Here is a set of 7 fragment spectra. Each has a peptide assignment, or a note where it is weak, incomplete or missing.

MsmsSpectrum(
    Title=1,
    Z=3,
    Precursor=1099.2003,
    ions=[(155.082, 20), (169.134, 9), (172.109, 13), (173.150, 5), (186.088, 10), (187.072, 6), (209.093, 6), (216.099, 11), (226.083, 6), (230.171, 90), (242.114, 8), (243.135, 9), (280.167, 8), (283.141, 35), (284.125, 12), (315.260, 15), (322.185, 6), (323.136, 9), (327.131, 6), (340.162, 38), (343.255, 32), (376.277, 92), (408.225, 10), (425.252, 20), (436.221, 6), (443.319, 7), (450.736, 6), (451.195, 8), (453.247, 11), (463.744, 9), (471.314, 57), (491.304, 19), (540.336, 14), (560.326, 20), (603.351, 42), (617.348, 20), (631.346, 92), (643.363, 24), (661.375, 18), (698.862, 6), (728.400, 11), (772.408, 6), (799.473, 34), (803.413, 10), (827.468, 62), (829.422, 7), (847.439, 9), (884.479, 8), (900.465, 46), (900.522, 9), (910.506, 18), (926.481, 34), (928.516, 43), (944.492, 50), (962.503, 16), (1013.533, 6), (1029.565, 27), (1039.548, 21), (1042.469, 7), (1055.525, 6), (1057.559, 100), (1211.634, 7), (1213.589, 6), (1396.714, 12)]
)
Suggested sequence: [+229.1629]-LQC[+57.0215]PVTEPGQGILENTGTEPGETS[+79.9663]DK[+229.1629] (good, 95%)
Protein match: Splicing regulator SDE2 (Sde2, Q8K1J5)
Peaks accounted for: [(155.082, "internal-PG"), (186.088, "internal-GQ"), (187.072, "internal-GE"), (216.099, "internal-NT"), (230.171, "tag ion"), (243.135, "internal-LE"), (283.141, "internal-PGQ"), (284.125, "internal-EPG"), (315.260, "a1"), (340.162, "internal-PGQG"), (343.255, "b1"), (376.277, "y1"), (443.319, "a2"), (453.247, "internal-PGQGI"), (471.314, "b2"), (491.304, "y2"), (560.326, "y3-H3PO4"), (603.351, "a3"), (631.346, "b3"), (661.375, "y4-H3PO4"), (728.400, "b4"), (799.473, "a5"), (827.468, "b5"), (847.439, "y6-H3PO4"), (900.522, "a6"), (910.506, "b6-H2O"), (928.516, "b6"), (944.492, "y7-H3PO4"), (1029.565, "a7"), (1039.548, "b7-H2O"), (1042.469, "y7"), (1057.559, "b7"), (1211.634, "b9"), (1396.714, "b11")]

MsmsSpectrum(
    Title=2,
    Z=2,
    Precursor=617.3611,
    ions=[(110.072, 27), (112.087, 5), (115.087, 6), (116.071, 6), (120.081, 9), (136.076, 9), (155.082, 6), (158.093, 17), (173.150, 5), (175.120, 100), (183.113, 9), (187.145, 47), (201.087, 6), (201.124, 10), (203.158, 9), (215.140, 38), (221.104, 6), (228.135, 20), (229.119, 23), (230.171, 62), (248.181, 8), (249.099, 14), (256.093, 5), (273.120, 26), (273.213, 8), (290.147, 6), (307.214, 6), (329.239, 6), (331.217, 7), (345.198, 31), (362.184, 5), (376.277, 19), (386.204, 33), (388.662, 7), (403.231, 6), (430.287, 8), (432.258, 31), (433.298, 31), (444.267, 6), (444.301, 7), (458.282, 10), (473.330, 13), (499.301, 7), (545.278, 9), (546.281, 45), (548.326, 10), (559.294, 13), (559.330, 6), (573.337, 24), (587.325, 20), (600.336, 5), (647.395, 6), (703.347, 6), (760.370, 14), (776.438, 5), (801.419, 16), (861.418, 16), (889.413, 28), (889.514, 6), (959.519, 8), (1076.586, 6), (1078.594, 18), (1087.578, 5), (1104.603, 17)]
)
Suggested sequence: not identified

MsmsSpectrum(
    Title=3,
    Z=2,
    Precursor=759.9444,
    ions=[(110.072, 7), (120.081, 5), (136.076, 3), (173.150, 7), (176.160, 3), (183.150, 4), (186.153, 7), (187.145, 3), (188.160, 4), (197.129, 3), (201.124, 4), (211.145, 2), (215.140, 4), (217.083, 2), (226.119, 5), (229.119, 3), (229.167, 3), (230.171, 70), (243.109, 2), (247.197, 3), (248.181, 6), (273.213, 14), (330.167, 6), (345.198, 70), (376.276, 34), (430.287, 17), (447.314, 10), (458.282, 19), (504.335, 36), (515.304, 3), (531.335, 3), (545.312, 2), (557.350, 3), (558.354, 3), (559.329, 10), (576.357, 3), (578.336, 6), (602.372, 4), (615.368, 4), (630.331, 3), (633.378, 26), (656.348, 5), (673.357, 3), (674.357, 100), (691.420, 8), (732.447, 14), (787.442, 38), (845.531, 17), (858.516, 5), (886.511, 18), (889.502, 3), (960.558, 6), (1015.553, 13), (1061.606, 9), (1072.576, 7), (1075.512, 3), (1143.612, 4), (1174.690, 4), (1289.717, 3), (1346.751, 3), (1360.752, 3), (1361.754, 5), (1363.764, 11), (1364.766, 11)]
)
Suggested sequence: [+229.1629]-N[+0.9840]ITDLVEGAK[+229.1629] (firm, 99%)
Protein match: Choline transporter-like protein 2 (Slc44a2, Q8BY89)
Peaks accounted for: [(187.145, "internal-IT-CO"), (197.129, "internal-IT-H2O"), (201.124, "internal-DL-CO"), (215.140, "internal-IT"), (217.083, "internal-TD"), (229.119, "internal-DL"), (230.171, "tag ion"), (330.167, "internal-ITD"), (345.198, "b1"), (376.276, "y1"), (430.287, "a2"), (447.314, "y2"), (458.282, "b2"), (504.335, "y3"), (531.335, "a3"), (559.329, "b3"), (615.368, "y4-H2O"), (633.378, "y4"), (656.348, "b4-H2O"), (674.357, "b4"), (732.447, "y5"), (787.442, "b5"), (845.531, "y6"), (858.516, "a6"), (886.511, "b6"), (960.558, "y7"), (1015.553, "b7"), (1061.606, "y8"), (1072.576, "b8"), (1143.612, "b9"), (1174.690, "y9")]

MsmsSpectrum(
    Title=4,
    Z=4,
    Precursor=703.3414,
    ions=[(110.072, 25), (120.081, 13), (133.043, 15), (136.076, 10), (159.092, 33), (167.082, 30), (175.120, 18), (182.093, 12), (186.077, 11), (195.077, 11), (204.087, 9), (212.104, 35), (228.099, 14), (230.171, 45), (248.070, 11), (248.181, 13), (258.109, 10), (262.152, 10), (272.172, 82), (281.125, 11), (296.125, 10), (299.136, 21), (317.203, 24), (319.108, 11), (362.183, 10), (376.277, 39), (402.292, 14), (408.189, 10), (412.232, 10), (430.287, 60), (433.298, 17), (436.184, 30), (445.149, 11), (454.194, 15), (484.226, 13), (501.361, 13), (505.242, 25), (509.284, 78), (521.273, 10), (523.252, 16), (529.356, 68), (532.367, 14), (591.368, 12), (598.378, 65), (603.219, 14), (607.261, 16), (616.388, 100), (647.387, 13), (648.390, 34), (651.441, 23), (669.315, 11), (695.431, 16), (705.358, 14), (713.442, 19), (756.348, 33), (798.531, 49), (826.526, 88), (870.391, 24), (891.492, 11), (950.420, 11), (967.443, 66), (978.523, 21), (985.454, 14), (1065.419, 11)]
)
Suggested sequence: [+229.1629]-SLVSPIPS[+79.9663]PTGTISVPNSC[+57.0215]PAS[+79.9663]PR (fair, 70%); else [+229.1629]-SLVSPIPSPTGTIS[+79.9663]VPNSC[+57.0215]PAS[+79.9663]PR (speculative, 15%); else [+229.1629]-SLVSPIPSPTGT[+79.9663]ISVPNSC[+57.0215]PAS[+79.9663]PR (speculative, 5%); else [+229.1629]-SLVSPIPSPT[+79.9663]GTISVPNSC[+57.0215]PAS[+79.9663]PR (speculative, 5%)
Too few site-determining ions to place the modification firmly.
Protein match: Forkhead box protein K1 (Foxk1, P42128)
Peaks accounted for (best match): [(133.043, "imm C(cam)"), (175.120, "y1"), (212.104, "internal-PN"), (230.171, "tag ion"), (248.070, "internal-SC[+57.0215]"), (272.172, "y2"), (281.125, "internal-PNS-H2O"), (299.136, "internal-PNS"), (317.203, "b1"), (402.292, "a2"), (412.232, "y4-H3PO4"), (430.287, "b2"), (484.226, "y9-H3PO4++"), (501.361, "a3"), (509.284, "y5-H3PO4"), (529.356, "b3"), (598.378, "b4-H2O"), (607.261, "y5"), (616.388, "b4"), (669.315, "y6-H3PO4"), (695.431, "b5-H2O"), (713.442, "b5"), (756.348, "y7-H3PO4"), (798.531, "a6"), (826.526, "b6"), (870.391, "y8-H3PO4"), (967.443, "y9-H3PO4"), (1065.419, "y9")]

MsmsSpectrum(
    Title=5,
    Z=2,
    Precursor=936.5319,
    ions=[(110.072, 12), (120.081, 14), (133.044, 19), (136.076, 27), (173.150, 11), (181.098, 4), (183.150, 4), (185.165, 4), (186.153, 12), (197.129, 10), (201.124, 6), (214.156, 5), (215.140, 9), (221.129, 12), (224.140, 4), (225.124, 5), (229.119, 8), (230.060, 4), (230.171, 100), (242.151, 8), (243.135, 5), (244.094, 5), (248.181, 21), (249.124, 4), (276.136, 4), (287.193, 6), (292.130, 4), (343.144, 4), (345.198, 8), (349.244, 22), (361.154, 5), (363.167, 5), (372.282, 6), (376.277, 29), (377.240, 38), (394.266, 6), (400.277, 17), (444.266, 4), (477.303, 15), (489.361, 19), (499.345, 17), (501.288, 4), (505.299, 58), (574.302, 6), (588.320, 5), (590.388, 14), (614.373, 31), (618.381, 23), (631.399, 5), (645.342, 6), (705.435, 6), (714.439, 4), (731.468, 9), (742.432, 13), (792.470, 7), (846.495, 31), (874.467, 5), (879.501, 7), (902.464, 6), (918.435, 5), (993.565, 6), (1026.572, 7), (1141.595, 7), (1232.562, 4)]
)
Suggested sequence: [+229.1629]-FQLLN[+0.9840]FSSSELK[+229.1629] (firm, 99%)
Protein match: Cell adhesion molecule 1 (Cadm1, Q8R5M8)
Peaks accounted for: [(120.081, "imm F"), (201.124, "internal-LN[+0.9840]-CO"), (214.156, "internal-QL-CO"), (215.140, "internal-EL-CO"), (225.124, "internal-EL-H2O"), (229.119, "internal-LN[+0.9840]"), (230.171, "tag ion"), (242.151, "internal-QL"), (243.135, "internal-EL"), (349.244, "a1"), (376.277, "y1"), (377.240, "b1"), (477.303, "a2"), (489.361, "y2"), (505.299, "b2"), (590.388, "a3"), (618.381, "b3"), (705.435, "y4"), (714.439, "b4-NH3"), (731.468, "b4"), (792.470, "y5"), (846.495, "b5"), (879.501, "y6"), (993.565, "b6"), (1026.572, "y7"), (1141.595, "y8")]

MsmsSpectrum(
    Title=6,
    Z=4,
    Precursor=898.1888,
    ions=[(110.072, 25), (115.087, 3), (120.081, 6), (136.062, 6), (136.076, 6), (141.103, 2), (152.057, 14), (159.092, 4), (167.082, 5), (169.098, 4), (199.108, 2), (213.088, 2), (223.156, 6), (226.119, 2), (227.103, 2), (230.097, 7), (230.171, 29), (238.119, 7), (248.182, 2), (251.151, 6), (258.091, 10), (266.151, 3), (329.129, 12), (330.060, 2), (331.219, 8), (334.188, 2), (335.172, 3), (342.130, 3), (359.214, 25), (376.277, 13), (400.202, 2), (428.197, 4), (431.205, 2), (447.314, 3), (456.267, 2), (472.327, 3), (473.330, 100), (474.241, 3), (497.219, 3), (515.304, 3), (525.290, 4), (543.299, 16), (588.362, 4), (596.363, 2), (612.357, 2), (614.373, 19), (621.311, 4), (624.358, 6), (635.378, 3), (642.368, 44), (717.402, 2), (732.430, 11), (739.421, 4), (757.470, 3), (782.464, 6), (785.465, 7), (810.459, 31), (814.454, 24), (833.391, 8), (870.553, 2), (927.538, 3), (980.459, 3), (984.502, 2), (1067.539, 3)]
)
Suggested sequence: [+229.1629]-EPSVPAPC[+57.0215]AVSAAFERS[+79.9663]PS[+79.9663]PVHLPEDPK[+229.1629] (fair, 70%); else [+229.1629]-EPSVPAPC[+57.0215]AVS[+79.9663]AAFERSPS[+79.9663]PVHLPEDPK[+229.1629] (speculative, 15%); else [+229.1629]-EPSVPAPC[+57.0215]AVS[+79.9663]AAFERS[+79.9663]PSPVHLPEDPK[+229.1629] (speculative, 15%)
Too few site-determining ions to place the modification firmly.
Protein match: La-related protein 4B (Larp4b, Q6A0A2)
Peaks accounted for (best match): [(110.072, "imm H"), (120.081, "imm F"), (141.103, "internal-PA-CO"), (169.098, "internal-PA"), (199.108, "internal-PE-CO"), (213.088, "internal-DP"), (223.156, "internal-HL-CO"), (227.103, "internal-PE"), (230.097, "internal-PC[+57.0215]-CO"), (230.171, "tag ion"), (251.151, "internal-HL"), (258.091, "internal-PC[+57.0215]"), (266.151, "internal-PAP"), (329.129, "internal-APC[+57.0215]"), (331.219, "a1"), (334.188, "internal-PVH"), (342.130, "internal-PED"), (359.214, "b1"), (376.277, "y1"), (428.197, "internal-PC[+57.0215]AV"), (456.267, "b2"), (473.330, "y2"), (497.219, "internal-PAPC[+57.0215]A"), (515.304, "a3"), (525.290, "b3-H2O"), (543.299, "b3"), (588.362, "y3"), (614.373, "a4"), (624.358, "b4-H2O"), (642.368, "b4"), (717.402, "y4"), (739.421, "b5"), (782.464, "a6"), (810.459, "b6"), (814.454, "y5"), (927.538, "y6"), (984.502, "b17-H3PO4++"), (1067.539, "b8")]

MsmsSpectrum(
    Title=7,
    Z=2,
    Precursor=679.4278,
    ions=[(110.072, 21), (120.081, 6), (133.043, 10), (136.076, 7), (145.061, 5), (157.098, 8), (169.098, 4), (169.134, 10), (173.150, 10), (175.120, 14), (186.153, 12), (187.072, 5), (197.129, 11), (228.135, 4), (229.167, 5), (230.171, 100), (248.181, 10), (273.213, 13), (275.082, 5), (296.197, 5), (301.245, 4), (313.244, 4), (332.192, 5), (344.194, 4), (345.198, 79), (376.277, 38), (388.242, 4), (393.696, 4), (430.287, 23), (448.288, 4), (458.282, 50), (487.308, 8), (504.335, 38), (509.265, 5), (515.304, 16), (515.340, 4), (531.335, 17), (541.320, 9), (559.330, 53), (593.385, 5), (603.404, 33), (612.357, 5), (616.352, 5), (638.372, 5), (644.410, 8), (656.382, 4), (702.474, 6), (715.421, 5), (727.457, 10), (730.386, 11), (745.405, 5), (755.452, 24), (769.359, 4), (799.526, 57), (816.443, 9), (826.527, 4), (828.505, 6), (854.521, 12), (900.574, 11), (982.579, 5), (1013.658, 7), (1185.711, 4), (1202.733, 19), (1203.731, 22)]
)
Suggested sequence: [+229.1629]-N[+0.9840]LTRRRRR (firm, 99%)
Peaks accounted for: [(175.120, "y1"), (230.171, "tag ion"), (345.198, "b1"), (430.287, "a2"), (458.282, "b2"), (531.335, "a3"), (541.320, "b3-H2O"), (559.330, "b3"), (799.526, "y5"), (900.574, "y6"), (1013.658, "y7")]

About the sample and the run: Sample origin: Mus musculus. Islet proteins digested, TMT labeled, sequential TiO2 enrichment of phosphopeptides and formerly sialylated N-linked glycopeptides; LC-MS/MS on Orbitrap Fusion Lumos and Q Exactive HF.